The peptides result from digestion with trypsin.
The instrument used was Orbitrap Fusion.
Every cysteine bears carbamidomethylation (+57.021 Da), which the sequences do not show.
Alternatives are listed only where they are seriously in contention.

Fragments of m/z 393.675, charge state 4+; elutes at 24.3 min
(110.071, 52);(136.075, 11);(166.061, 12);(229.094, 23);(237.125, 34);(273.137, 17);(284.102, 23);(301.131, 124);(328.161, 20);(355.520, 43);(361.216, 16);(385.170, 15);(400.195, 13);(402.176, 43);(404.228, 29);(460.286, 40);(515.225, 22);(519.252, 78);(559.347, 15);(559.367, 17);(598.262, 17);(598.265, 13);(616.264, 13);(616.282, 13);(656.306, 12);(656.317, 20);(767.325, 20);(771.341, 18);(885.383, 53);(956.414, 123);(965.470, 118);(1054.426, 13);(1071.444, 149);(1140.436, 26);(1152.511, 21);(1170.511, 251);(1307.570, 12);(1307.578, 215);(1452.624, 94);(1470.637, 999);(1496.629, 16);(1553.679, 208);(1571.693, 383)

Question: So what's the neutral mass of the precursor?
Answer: 1570.671 Da [(m/z − 1.00728) × 4].

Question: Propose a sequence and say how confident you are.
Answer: {"TYHVDANDHDQTR": "99%"}

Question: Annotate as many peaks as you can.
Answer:
imm H 110.071
imm Y 136.075
a(2) 237.125
int. YH 301.131
int. YHV 400.195
b(3) 402.176
y(3) 404.228
int. YHVD 515.225
y(4) 519.252
b(5)-H2O 598.262
b(5) 616.264
y(5) 656.306
y(6) 771.341
y(7) 885.383
y(8) 956.414
y(9)-NH3 1054.426
y(9) 1071.444
y(10)-H2O 1152.511
y(10) 1170.511
y(11) 1307.570
y(12)-H2O 1452.624
y(12) 1470.637